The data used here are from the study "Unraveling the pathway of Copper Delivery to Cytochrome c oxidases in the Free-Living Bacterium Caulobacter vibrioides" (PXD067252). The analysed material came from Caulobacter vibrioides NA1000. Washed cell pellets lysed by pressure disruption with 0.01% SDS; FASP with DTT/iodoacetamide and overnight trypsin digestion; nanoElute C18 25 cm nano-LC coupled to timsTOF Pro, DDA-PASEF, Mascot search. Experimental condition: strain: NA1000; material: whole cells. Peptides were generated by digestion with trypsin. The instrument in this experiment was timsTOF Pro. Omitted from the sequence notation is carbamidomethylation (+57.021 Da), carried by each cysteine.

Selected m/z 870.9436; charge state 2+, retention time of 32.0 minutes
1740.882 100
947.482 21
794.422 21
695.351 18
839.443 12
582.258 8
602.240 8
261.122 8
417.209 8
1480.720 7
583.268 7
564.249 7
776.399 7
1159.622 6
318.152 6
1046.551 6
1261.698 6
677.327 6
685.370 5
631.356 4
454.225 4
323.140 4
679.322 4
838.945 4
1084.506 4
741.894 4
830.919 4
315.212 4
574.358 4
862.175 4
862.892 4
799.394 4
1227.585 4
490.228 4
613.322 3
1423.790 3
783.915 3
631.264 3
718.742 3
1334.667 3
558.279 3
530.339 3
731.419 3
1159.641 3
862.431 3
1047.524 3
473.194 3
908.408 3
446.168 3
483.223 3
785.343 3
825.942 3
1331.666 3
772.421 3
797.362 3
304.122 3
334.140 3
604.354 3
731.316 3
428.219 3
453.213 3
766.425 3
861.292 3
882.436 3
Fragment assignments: 261.12 is b2; 318.15 is b3; 564.25 is b5-18; 574.36 is y5; 582.26 is b5; 677.33 is b6-18; 695.35 is b6; 766.43 is a7; 776.40 is b7-18; 794.42 is b7; 838.95 is precursor-64^2+; 862.43 is precursor-17^2+; 947.48 is y9; 1046.55 is y10; 1159.64 is y11; 1740.88 is precursor
Peptide: M(ox)IGYTLVGSNDLDKAK (90%)
PTMs: oxidation on M1; Theoretical neutral mass: 1739.8764 Da; Share of listed intensity explained: 54%; Bonds covered: 6 of 15; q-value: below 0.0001; Species: Caulobacter vibrioides; Order taken from the database: M1-I2, Y4-T5, G8-D11, L12-K16